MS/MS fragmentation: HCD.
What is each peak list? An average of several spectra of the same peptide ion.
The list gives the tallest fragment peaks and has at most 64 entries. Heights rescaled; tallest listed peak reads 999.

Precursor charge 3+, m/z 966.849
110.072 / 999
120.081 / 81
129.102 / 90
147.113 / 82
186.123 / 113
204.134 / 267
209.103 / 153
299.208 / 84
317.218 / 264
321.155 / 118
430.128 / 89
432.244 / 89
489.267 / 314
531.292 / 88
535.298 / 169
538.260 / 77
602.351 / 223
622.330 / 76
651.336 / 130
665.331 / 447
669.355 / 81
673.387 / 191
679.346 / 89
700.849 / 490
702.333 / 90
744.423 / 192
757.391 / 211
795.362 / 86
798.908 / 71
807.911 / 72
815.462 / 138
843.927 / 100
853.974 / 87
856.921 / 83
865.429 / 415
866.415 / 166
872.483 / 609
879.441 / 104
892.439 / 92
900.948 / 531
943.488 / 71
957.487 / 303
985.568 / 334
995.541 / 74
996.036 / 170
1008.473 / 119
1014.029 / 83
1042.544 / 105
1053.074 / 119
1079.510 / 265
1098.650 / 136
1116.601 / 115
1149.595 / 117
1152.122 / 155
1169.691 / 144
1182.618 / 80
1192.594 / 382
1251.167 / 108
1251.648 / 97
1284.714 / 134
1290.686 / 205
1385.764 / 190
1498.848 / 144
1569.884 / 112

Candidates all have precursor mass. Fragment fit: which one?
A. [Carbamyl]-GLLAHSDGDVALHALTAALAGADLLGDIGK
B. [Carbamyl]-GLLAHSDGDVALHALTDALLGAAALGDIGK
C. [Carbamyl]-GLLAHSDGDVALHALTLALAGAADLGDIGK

Answer: B

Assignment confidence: 0.99
Identified fragments: 110.072 is imm(H), 872.483 is y10+, 900.948 is b18++, 700.849 is b14++, 665.331 is b13++, 865.429 is b17++, 1192.594 is b12+, 985.568 is y11+, 489.267 is y5+, 957.487 is b19++, 204.134 is y2+, 1079.510 is b11+, 317.218 is y3+, 602.351 is y6+, 757.391 is b15++, 744.423 is y8+, 673.387 is y7+, 1385.764 is y15+, 535.298 is b5+, 209.103 is int. AH, 1169.691 is y13+, 1498.848 is y16+, 815.462 is y9+, 1098.650 is y12+, 1284.714 is y14+, 1008.473 is b10+, 1053.074 is y22++, 186.123 is a2+, 1569.884 is y17+, 1042.544 is b21++, 129.102 is y1-H2O+, 432.244 is y4+, 853.974 is y18++, 299.208 is a3+, 1014.029 is b20++, 147.113 is y1+, 1182.618 is y25++, 622.330 is b6+, 807.911 is b16++, 798.908 is b16-H2O++